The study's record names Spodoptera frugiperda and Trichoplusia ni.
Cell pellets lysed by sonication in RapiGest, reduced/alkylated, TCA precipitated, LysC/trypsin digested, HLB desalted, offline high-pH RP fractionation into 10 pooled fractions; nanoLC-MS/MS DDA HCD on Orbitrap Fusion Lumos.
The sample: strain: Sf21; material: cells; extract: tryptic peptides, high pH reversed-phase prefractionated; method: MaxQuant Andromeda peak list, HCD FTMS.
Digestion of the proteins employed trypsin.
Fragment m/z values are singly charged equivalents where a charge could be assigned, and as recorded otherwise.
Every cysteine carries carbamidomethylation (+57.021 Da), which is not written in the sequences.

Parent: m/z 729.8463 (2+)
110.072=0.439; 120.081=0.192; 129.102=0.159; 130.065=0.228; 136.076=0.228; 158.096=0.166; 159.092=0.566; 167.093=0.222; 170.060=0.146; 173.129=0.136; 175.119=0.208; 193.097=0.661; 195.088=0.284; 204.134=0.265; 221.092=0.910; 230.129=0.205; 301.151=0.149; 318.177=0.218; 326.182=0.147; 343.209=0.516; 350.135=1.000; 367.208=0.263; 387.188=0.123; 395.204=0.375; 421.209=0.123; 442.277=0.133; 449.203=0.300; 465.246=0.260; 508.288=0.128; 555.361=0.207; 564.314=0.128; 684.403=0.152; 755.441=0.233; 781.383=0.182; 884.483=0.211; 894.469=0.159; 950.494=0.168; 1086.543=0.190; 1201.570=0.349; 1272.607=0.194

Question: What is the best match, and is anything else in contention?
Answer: {"WADSDEAELVPAR": "99%"}

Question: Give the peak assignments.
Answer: 159.092 -> imm. W, 343.209 -> y3, 1201.570 -> y11, 755.441 -> y7, 884.483 -> y8, 175.119 -> y1, 555.361 -> y5, 230.129 -> a2, 1272.607 -> y12, 1086.543 -> y10, 684.403 -> y6, 326.182 -> y3-17, 442.277 -> y4

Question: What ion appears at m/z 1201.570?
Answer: m/z 1201.570 is due to y11, that is, the last 11 residues (DSDEAELVPAR), charge 1+.